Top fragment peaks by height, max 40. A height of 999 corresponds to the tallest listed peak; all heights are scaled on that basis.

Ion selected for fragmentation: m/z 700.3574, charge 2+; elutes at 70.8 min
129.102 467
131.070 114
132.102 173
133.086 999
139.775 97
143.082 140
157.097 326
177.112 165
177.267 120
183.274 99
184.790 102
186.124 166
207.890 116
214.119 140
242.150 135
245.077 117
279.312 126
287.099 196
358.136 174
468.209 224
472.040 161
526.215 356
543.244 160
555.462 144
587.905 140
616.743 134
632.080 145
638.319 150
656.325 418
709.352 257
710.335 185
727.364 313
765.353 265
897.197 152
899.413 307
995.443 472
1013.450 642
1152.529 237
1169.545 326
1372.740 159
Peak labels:
| m/z | ion |
|---|---|
| 132.102 | y1+ +L |
| 242.150 | b2+ +QL |
| 543.244 | b5+ +DEG |
| 656.325 | b6+ +L |
| 727.364 | b7+ +A |
| 899.413 | b9+ +GD |
| 1013.450 | b10+ +N |
| 1169.545 | b12+ +VG |
| 468.209 | b4-H2O+ |
| 526.215 | b5-NH3+ |
| 638.319 | b6-H2O+ |
| 709.352 | b7-H2O+ |
| 710.335 | b7-NH3+ |
| 995.443 | b10-H2O+ |
| 129.102 | internal VG-CO |
| 157.097 | internal VG |
| 186.124 | internal NV-CO |
| 214.119 | internal NV |
| 245.077 | internal DE |
| 287.099 | internal GDN |
| 358.136 | internal AGDN |
Call: QLDEGLAGDNVGVL - high
PTMs: none
Elemental formula: C59H98N16O23
Precursor error: +0.8 ppm
Explained intensity: 61%
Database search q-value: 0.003
From protein: Elongation factor Tu (tuf, P64030)
Protein positions: 269-282
Organism: Streptococcus pneumoniae
Cleavage: one end was not made by the enzyme
Residues whose order the peaks leave open: Q1-L2, D3-G5, G8-D9, V11-G12

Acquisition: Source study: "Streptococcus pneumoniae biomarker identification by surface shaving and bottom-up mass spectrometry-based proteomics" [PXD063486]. The biological source of the sample is Streptococcus pneumoniae. Sample conditions: strain: CCUG 17113; material: intact cells (surface-shaved peptides); medium: Columbia agar with 5% horse blood; time: 18 h (stationary phase); extract: trypsin surface shaving; method: Orbitrap Fusion Lumos, DDA. Digestion: trypsin.